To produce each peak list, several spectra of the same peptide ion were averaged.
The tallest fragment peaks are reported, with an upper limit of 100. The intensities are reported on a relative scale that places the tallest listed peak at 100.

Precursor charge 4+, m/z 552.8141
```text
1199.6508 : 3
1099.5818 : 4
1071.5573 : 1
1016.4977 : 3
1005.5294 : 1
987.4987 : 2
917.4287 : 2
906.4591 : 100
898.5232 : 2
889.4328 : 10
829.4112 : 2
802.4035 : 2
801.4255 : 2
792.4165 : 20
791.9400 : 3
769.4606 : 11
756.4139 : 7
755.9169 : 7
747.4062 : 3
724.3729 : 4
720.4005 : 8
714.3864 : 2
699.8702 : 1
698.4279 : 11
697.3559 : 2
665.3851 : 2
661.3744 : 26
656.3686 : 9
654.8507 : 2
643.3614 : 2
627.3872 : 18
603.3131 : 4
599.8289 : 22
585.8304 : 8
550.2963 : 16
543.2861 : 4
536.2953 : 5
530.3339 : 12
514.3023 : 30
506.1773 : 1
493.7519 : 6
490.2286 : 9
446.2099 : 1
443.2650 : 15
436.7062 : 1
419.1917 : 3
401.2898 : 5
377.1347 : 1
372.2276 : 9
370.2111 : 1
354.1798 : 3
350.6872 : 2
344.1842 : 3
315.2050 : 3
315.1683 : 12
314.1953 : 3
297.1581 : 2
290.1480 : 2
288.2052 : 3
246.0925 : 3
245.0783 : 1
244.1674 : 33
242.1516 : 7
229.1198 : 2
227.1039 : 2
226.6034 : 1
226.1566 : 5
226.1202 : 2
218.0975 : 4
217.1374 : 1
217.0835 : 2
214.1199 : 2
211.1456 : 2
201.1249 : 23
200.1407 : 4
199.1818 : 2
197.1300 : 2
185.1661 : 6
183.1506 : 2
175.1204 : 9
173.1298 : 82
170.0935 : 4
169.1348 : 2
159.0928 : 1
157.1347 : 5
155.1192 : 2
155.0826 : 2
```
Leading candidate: AKDATNKAADIVLQAAIAAGAPK - 99%
Mods: none
Cleavages seen: 14 of 22
Species: Escherichia coli
Peak identities:
y2 244.17
y6 514.30
b12^2+ 599.83
y7 627.39
b11^2+ 550.30
y5 443.27
b3 315.17
y9 769.46
y8 698.43
y4 372.23
b13^2+ 656.37
b14^2+ 720.40
b15^2+ iso1 756.41
b15^2+ 755.92
b10^2+ 493.75
y2-H2O 226.16
b2 200.14
b11 1099.58
y3 315.21
y7^2+ 314.20
b15-NH3^2+ 747.41
internal-GAP 226.12
b3-H2O 297.16

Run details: Organism(s): Escherichia coli. The fragments were produced by HCD.